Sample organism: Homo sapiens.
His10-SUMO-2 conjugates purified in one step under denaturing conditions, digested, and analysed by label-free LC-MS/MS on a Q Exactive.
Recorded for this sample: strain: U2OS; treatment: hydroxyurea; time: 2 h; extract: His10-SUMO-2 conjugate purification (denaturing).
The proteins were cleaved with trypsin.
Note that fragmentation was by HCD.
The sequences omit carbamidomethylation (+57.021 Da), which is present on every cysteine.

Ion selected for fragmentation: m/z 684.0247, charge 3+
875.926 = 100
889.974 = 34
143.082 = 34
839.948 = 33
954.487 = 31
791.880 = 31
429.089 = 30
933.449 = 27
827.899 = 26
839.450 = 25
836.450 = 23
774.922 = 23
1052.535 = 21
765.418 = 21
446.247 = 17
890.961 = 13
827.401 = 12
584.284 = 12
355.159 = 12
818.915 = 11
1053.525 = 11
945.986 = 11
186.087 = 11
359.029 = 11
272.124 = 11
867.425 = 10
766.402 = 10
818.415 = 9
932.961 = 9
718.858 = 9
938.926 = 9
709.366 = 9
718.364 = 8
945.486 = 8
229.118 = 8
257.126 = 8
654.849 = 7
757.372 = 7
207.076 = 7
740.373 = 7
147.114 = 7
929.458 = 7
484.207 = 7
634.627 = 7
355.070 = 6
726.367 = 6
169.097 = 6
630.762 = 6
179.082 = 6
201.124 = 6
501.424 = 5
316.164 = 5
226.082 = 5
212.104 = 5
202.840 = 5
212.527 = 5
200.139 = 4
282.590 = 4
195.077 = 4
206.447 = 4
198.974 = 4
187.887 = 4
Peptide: (+43.01)-VETEIQRVSEAYENLVK
Confidence: strong
PTMs: carbamylation on the N-terminus | Elemental formula: C88H144N24O32 | Explained intensity: 38% | Organism: Homo sapiens | Order taken from the database: I5-V8, S9-E10, Y12-V16
Identified fragments: y1 (147.114), y6 (765.418), y7 (836.450), y9 (1052.535), y13++ (774.922), y14++ (839.450), y15++ (889.974), y16++ (954.487), b1 (143.082), b2 (272.124), y12-H2O++ (709.366), y13-NH3++ (766.402), y16-H2O++ (945.486), y16-NH3++ (945.986), b3-H2O (355.159), b4-H2O (484.207), y14++ M+1 (839.948)